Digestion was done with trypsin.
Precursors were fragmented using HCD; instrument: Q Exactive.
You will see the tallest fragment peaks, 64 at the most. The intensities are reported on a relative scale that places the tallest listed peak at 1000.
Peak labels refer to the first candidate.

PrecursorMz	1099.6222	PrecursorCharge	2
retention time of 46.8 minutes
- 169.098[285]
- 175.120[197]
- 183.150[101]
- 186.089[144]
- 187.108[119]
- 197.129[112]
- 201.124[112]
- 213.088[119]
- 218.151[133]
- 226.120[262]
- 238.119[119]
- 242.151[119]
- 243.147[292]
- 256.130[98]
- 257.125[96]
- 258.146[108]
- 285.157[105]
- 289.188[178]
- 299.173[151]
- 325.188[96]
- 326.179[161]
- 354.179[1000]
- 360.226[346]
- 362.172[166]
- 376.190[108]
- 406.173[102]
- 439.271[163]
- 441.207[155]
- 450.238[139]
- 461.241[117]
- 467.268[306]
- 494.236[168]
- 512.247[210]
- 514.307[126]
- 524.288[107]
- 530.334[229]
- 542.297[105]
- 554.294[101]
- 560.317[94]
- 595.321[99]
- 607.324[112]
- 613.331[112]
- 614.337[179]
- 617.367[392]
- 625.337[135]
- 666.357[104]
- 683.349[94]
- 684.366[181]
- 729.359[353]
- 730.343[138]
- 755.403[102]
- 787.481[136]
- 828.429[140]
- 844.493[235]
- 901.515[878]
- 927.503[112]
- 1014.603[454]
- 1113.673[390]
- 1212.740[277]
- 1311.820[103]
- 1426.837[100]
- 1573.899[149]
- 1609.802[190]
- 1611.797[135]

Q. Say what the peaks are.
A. y2 +AK = 218.15; y3 +A = 289.19; y4 +A = 360.23; y6 +GL = 530.33; y7 +S = 617.37; y9 +GI = 787.48; y10 +G = 844.49; y11 +G = 901.52; y12 +I = 1014.60; y13 +V = 1113.67; y14 +V = 1212.74; y15 +V = 1311.82; y16 +D = 1426.84; y17 +F = 1573.90; b3 +ASP = 256.13; b6 +AGQ = 512.25; b7 +I = 625.34; y2-NH3 = 201.12; b3-H2O = 238.12; b6-H2O = 494.24; b7-H2O = 607.32; internal PA = 169.10; internal GQ = 186.09; internal PAG = 226.12; internal QI = 242.15; internal AGQ = 257.13; internal GIS = 258.15; internal IGGG = 285.16; internal GQI = 299.17; internal PAGQ = 354.18; internal FDV = 362.17; internal IFD = 376.19; internal FDVV = 461.24; internal PAGQI = 467.27; internal PAGQIF = 614.34

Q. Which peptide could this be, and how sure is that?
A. {"ASPAGQIFDVVVIGGGISGLAAAK": "99%"}

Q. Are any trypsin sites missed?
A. The peptide contains none.

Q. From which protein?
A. Amine oxidase (MAO-A, Q99NA8, Cavia porcellus), residues 7 to 30 (not unique: other genes encoding it, 1).

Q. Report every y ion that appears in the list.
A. y2, y3, y4, y6, y7, y9, y10, y11, y12, y13, y14, y15, y16 and y17.